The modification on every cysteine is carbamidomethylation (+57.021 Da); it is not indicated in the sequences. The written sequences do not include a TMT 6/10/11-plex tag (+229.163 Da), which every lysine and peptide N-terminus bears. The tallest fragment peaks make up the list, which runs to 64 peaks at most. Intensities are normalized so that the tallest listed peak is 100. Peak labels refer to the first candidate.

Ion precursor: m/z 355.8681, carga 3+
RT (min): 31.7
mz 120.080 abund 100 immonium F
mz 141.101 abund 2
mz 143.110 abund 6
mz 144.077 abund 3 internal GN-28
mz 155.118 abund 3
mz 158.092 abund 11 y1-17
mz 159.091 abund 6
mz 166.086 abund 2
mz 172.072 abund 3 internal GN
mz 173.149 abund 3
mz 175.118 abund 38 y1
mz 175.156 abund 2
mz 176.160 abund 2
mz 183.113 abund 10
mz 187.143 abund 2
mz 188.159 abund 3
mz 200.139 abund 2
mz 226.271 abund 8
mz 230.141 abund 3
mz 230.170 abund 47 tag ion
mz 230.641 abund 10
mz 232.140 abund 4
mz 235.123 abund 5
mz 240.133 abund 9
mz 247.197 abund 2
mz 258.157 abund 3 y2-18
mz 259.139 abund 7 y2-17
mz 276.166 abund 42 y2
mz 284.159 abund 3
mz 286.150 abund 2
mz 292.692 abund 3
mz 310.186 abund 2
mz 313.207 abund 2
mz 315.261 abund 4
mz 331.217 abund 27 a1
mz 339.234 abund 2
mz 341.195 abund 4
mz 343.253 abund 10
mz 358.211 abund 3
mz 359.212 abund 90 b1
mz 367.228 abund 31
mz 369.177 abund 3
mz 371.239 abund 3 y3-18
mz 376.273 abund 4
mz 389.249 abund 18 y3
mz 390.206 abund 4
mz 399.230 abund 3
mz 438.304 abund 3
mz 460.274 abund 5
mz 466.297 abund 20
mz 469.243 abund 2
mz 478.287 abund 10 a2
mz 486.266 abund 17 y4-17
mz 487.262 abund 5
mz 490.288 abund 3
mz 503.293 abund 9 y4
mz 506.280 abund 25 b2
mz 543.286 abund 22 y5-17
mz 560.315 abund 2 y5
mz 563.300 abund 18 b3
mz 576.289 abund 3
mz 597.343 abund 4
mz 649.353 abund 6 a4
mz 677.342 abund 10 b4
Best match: EFGNLTR
Estimated confidence: 99%
Lower-ranked matches: -
Chemical formula: C44[13C]4H77N12[15N]O14; Monoisotopic mass: 1064.5817 Da; Error: +0.7 ppm; Intensity explained: 71%; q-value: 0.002; From protein: Cytochrome b-c1 complex subunit 8 (UQCRQ, O14949); Location: 4-10; Taxon: Homo sapiens; Neutral mass: 1064.582 Da

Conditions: The sample material stems from Homo sapiens. The sample: strain: SaOS-2; material: osteosarcoma cells; tmt mix: MST4 overexpression and empty vector control, three replicates each. The protease here was trypsin. Fragmentation by HCD; spectra measured on Orbitrap Fusion.